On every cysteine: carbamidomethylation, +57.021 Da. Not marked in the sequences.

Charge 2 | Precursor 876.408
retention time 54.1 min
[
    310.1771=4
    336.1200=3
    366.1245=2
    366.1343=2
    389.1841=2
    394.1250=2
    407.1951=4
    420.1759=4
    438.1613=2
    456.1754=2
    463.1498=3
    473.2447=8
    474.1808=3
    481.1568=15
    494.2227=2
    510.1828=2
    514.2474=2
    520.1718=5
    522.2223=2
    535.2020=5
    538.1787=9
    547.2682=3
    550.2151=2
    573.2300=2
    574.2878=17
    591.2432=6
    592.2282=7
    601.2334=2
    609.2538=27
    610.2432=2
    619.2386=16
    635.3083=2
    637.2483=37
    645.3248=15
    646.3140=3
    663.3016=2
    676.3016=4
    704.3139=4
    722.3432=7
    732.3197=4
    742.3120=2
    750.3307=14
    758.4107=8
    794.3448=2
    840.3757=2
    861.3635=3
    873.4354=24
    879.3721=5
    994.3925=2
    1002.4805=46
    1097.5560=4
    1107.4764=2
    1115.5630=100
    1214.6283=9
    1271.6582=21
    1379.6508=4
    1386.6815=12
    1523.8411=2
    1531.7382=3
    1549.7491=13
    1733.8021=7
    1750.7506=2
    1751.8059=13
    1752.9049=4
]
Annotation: 310.1771 [y2 +YK]; 473.2447 [y3 +Y]; 574.2878 [y4 +T]; 645.3248 [y5 +A]; 758.4107 [y6 +I]; 873.4354 [y7 +D]; 1002.4805 [y8 +E]; 1115.5630 [y9 +L]; 1214.6283 [y10 +V]; 1271.6582 [y11 +G]; 1386.6815 [y12 +D]; 1549.7491 [y13 +Y]; 366.1343 [b3 +SDY]; 481.1568 [b4 +D]; 538.1787 [b5 +G]; 637.2483 [b6 +V]; 750.3307 [b7 +L]; 879.3721 [b8 +E]; 994.3925 [b9 +D]; 1107.4764 [b10 +I]; 1097.5560 [y9-18]; 1531.7382 [y13-18]; 463.1498 [b4-18]; 520.1718 [b5-18]; 619.2386 [b6-18]; 732.3197 [b7-18]; 861.3635 [b8-18]; 510.1828 [a5]; 609.2538 [a6]; 1751.8059 [precursor]; 336.1200 [int. YDG]; 394.1250 [int. DYD]
Possible sequences:
- SDYDGVLEDIATYYK | almost certain
Modified residues: none | Chemical formula: C79H114N16O29 | Calculated monoisotopic mass: 1750.7938 Da | Matched intensity: 82% | Bond coverage: 12 of 14 | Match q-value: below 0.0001

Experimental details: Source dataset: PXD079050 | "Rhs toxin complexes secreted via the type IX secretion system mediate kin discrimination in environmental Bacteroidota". In terms of species, the sample is from Chryseobacterium nematophagum. Recorded for this sample: material: culture supernatant (secreted proteins); time: overnight culture; extract: TCA precipitation. Proteolysis was carried out with trypsin. Spectrometer: timsTOF HT.